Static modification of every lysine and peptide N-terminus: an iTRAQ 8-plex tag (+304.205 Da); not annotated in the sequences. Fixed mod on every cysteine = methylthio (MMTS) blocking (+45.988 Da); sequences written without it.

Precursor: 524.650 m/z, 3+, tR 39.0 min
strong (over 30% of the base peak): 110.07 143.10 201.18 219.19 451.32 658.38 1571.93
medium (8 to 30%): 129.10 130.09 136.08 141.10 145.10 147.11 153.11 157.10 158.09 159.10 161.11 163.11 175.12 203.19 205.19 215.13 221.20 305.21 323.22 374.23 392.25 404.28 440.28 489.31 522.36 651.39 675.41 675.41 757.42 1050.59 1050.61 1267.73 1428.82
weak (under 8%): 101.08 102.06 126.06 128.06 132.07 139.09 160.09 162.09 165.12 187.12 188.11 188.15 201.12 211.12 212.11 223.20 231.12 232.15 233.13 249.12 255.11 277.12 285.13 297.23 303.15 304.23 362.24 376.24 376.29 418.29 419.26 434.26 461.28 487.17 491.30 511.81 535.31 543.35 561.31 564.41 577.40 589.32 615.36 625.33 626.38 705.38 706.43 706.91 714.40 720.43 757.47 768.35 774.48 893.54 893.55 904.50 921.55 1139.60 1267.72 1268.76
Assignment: VRDVFEAK, secure, 99%
Mods: only the fixed ones | Chemical formula: C57[13C]14H118N18[15N]2O19 | Monoisotopic mass: 1570.9293 Da | Backbone bonds with an ion: 6 of 7 | Protein match: Inosine-5'-monophosphate dehydrogenase 2 (IMPDH2, P12268)
Annotation: 102.06 E immonium | 376.29 a1+ | 404.28 b1+ | 451.32 y1+ | 461.28 b5++ | 522.36 y2+ | 543.35 b2-NH3+ | 658.38 b3-NH3+ | 675.41 b3+ | 774.48 b4+ | 893.55 a5+ | 921.55 b5+ | 1050.59 b6+ | 1571.93 parent+

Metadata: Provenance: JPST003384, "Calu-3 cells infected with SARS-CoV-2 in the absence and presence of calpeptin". The sample material stems from Homo sapiens. The study examines how the proteome of the human lung adenocarcinoma cell line Calu-3 changes on SARS-CoV-2 infection. Infection was done with and without calpeptin, a cysteine protease inhibitor that acts on the viral protease Mpro and on host cathepsin L and calpain. Each sample was fractionated, apparently by cation exchange, and the fractions were analysed by LC-MS/MS. Cell lysate proteins digested and fractionated (apparently cation exchange, CEX fractions); 85 min LC gradient on a TripleTOF 5600. Conditions of this sample: strain: Calu-3; material: cells. Digest: trypsin. Instrument = TripleTOF 5600.